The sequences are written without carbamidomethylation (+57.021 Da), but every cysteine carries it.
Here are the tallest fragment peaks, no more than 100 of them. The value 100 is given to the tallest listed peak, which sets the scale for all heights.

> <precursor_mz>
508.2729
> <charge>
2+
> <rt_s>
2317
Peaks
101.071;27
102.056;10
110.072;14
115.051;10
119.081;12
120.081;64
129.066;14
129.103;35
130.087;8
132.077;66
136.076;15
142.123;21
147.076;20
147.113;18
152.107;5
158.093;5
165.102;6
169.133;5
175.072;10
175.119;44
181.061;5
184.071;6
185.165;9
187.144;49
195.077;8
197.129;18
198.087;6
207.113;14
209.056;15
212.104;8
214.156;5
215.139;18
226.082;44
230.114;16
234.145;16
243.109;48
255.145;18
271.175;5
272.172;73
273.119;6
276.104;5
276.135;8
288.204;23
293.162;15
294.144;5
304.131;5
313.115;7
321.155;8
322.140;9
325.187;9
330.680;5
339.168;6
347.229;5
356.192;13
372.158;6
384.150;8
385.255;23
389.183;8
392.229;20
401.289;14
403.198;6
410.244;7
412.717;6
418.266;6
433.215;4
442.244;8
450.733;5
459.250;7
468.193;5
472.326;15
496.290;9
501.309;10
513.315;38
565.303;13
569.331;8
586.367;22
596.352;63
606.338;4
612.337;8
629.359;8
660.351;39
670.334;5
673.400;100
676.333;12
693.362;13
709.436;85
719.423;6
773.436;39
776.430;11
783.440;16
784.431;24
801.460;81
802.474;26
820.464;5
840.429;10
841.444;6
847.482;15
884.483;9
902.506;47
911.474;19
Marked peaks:
- y1 +R, 175.119
- y2 +P, 272.172
- y3 +L, 385.255
- y4 +Q, 513.315
- y5 +M(+15.99), 660.351
- y5++, 330.680
- y6 +L, 773.436
- b2 +NQ, 243.109
- b3 +L, 356.192
- y1-NH3, 158.093
- y2-NH3, 255.145
- y4-NH3, 496.290
- y5-CH4SO, 596.352
- y6-CH4SO, 709.436
- b2-NH3, 226.082
- b3-NH3, 339.168
- int QLM(+15.99), 389.183
- imm Q, 101.071
Possible peptides:
#1 NQLM(+15.99)QLPR, 99%
Modifications: oxidation on M4 | Elemental formula: C42H74N14O13S | Calculated monoisotopic mass: 1014.5280 Da | Share of listed intensity explained: 32% | Backbone bonds with an ion: 6 of 7 | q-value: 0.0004 | Protein: E3 ubiquitin-protein ligase LRSAM1 (LRSAM1, Q6UWE0) | Protein positions: 114-121 | Organism: Homo sapiens
Apparently also in the isolation window: ITQSNAILR (2+), giving b2 215.139, y2 288.204, y3 401.289, y4 472.326, y5 586.367, y6 673.400, y7 801.460, y8 902.506

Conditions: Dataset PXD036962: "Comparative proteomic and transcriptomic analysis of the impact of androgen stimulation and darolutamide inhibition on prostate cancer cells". Organism of origin: Homo sapiens. VCaP cells lysed in 5% SDS, trypsin digestion (S-trap), high-pH reverse phase fractionation into 6 fractions, 2 h nanoLC-MS/MS on Q Exactive Plus, label-free quantification with MaxQuant. Experimental condition: strain: VCaP; material: prostate cancer cell line. Proteolytic enzyme: trypsin. Tandem mass spectra were obtained on Q Exactive Plus by means of HCD fragmentation.